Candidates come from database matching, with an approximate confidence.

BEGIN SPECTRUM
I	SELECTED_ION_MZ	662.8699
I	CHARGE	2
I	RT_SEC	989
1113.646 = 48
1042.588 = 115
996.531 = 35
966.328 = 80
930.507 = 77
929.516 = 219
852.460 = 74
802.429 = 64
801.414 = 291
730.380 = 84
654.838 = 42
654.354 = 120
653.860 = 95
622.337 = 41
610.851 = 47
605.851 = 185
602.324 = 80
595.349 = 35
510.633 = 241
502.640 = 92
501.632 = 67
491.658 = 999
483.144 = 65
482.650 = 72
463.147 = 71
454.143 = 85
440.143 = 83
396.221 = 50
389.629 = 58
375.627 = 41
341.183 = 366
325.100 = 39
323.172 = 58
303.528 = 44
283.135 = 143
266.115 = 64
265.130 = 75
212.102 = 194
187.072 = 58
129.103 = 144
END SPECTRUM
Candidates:
* NPALKAQSGPVRS [0.99]
Formula: C56H97N19O18 | Theoretical neutral mass: 1323.7259 Da | Precursor mass error: -0.5 ppm | Bonds covered: 7 of 12 | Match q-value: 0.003 | Organism: Homo sapiens | Neutral mass: 1323.725 Da
Ions assigned: {"602.324": "y6", "730.380": "y7", "801.414": "y8", "929.516": "y9", "1042.588": "y10", "1113.646": "y11", "605.851": "y12++", "212.102": "b2", "283.135": "b3", "396.221": "b4", "595.349": "b6", "265.130": "b3-H2O", "266.115": "b3-NH3", "653.860": "precursor-H2O++", "654.354": "precursor-NH3++", "341.183": "internal SGPV"}

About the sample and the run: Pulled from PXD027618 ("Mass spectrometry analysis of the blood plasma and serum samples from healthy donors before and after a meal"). Taxon: Homo sapiens. Serum mixed with guanidine hydrochloride; peptides separated from proteins by 10 kDa ultrafiltration; desalted on C18 SPE; nano-LC-MS/MS on Q Exactive HF, label-free. The sample: material: blood serum; clinical group: healthy; extract: endogenous peptides (below 10 kDa ultrafiltrate, C18 desalted). The peptides were not produced by a protease digestion step. Measured on Q Exactive HF.